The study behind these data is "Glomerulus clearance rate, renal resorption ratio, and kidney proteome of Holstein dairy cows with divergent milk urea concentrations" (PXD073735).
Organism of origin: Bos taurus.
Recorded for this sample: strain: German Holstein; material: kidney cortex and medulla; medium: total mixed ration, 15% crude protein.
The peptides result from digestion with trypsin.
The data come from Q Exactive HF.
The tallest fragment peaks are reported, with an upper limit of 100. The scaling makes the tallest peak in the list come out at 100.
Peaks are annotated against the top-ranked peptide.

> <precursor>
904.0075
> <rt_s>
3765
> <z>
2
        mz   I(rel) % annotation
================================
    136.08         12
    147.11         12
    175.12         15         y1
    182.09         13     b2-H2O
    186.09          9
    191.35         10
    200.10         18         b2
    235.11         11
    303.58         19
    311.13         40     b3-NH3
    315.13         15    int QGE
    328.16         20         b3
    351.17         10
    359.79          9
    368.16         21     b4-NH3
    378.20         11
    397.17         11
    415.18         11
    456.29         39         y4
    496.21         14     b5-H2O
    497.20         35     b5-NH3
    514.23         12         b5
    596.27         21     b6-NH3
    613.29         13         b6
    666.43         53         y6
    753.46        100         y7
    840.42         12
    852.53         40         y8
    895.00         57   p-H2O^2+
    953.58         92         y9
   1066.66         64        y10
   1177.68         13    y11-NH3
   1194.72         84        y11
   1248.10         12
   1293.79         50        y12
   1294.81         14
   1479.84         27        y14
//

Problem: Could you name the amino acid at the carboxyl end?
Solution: Arginine, written R.

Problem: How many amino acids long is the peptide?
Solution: 17 residues long.

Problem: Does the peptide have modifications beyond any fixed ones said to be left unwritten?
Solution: The answer is no.

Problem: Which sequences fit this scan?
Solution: QAQGEVQLTVSPLPALR
Confidence: 99%

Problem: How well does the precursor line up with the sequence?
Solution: The deviation from the calculated m/z of 904.0072 is +0.3 ppm.

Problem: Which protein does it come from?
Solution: Plexin-B2 (PLXNB2, G3X755), residues 629 to 645.